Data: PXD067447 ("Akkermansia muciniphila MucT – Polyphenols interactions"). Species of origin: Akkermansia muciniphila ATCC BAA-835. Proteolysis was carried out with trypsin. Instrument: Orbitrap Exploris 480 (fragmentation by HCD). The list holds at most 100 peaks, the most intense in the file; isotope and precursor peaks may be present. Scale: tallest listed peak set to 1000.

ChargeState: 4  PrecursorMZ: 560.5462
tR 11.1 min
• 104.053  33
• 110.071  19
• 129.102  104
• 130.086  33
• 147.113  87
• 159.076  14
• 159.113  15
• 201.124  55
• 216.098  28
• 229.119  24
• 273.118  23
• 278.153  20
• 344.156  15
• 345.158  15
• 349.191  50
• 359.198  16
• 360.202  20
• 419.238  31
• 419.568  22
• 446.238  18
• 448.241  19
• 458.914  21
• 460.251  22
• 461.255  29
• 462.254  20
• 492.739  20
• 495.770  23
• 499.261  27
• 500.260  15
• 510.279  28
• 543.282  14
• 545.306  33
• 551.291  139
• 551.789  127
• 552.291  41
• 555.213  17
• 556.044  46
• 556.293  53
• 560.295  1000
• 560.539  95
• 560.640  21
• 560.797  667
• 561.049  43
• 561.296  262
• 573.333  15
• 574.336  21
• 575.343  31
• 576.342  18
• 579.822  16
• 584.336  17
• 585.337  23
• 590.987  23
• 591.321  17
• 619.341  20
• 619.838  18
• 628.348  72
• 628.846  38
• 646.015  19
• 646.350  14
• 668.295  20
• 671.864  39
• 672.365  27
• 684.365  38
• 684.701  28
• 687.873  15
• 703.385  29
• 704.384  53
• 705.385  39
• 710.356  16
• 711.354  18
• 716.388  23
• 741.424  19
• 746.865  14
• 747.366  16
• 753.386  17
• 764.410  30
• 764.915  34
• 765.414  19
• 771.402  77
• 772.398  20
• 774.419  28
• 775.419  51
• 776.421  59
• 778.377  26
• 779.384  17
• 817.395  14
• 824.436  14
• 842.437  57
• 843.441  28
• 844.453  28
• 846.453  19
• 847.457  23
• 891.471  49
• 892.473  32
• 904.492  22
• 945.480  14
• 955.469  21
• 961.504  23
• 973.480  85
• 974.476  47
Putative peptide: STDHNITKSPWKNGKGDVVR
How sure: firm
Modified residues: none
Formula: C96H155N31O31
Monoisotopic mass: 2238.1505 Da
Precursor mass error: +2.3 ppm
Intensity explained: 14%
Cleavages seen: 8 of 19
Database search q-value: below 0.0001
Species: Akkermansia muciniphila
Order taken from the database: S1-T2, H4-N5, T7-K8, W11-K15, G16-R20
Peaks accounted for:
y11^2+	628.348
precursor-NH3^4+	556.293
y16-NH3^2+	891.471
precursor-H2O^4+	556.044
y12^2+	671.864
y11^2+ iso1	628.846
y18^3+	684.365
y5	545.306
y11^3+	419.238
y18^3+ iso1	684.701
y12^2+ iso1	672.365
y11^3+ iso1	419.568
y11-H2O^2+	619.341
b6	668.295
b9^2+	492.739
y12^3+	448.241
Imm-H	110.071
y17^3+	646.015
y11-H2O^2+ iso1	619.838
b5	555.213
b13-NH3^2+ iso1	747.366
y10^2+	579.822
y17^3+ iso1	646.350
b13-NH3^2+	746.865